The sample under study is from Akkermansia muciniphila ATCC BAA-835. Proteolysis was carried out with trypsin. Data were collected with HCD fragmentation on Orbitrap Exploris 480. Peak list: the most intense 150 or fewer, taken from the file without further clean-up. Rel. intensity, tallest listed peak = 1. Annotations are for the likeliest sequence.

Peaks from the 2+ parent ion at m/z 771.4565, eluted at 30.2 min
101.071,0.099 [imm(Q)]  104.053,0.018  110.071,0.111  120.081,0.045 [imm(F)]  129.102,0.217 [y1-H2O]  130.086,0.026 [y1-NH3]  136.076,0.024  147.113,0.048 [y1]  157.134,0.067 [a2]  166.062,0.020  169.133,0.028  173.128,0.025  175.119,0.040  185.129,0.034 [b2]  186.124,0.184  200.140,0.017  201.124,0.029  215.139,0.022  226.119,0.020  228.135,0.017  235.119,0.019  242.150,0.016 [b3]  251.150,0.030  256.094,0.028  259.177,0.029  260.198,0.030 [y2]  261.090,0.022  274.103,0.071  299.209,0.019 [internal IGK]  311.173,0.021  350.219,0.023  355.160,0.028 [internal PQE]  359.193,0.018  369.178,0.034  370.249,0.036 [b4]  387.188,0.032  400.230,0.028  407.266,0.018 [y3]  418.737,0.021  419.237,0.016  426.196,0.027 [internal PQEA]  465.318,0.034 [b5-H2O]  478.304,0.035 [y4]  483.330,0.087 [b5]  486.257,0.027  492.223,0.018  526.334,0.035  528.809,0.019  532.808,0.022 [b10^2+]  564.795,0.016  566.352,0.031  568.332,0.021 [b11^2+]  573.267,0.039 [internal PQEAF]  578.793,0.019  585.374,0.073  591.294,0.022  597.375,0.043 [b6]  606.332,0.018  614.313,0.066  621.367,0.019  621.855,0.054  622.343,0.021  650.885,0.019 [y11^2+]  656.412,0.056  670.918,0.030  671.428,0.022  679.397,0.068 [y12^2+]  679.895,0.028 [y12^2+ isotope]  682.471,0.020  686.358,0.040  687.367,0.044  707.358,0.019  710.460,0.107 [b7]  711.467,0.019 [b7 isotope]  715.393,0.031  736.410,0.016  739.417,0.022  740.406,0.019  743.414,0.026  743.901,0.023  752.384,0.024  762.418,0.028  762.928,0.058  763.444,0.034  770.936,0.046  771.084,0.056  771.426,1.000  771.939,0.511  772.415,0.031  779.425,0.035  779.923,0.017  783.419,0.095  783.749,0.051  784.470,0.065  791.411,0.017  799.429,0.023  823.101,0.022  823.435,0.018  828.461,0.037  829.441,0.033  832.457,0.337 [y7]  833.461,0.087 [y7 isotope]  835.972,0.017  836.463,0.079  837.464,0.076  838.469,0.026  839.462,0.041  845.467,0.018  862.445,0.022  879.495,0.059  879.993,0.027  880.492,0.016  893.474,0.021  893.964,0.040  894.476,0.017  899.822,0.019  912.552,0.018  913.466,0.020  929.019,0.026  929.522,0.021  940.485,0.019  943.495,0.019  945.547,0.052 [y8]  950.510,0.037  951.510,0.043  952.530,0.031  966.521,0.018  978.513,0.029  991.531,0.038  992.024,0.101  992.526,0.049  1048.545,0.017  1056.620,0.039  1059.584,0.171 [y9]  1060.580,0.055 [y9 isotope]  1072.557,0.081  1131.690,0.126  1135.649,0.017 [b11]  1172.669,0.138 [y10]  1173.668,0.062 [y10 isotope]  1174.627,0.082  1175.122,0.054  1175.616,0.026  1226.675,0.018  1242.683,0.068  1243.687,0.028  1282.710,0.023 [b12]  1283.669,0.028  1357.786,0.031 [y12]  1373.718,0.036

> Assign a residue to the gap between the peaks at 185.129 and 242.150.
Observed 57.021, residue mass 57.021, matched to glycine (G).

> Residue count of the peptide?
14 residues long.

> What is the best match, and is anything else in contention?
1) AIGKINIPQEAFIK, 99%

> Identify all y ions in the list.
y1, y2, y3, y4, y7, y8, y9, y10, y11 and y12.

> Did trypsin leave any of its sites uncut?
The sequence shows 1: after K4.

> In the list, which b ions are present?
b2, b3, b4, b5, b6, b7, b10, b11 and b12.

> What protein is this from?
Elongation factor 4 (lepA, B2UQX7), residues 580 to 593.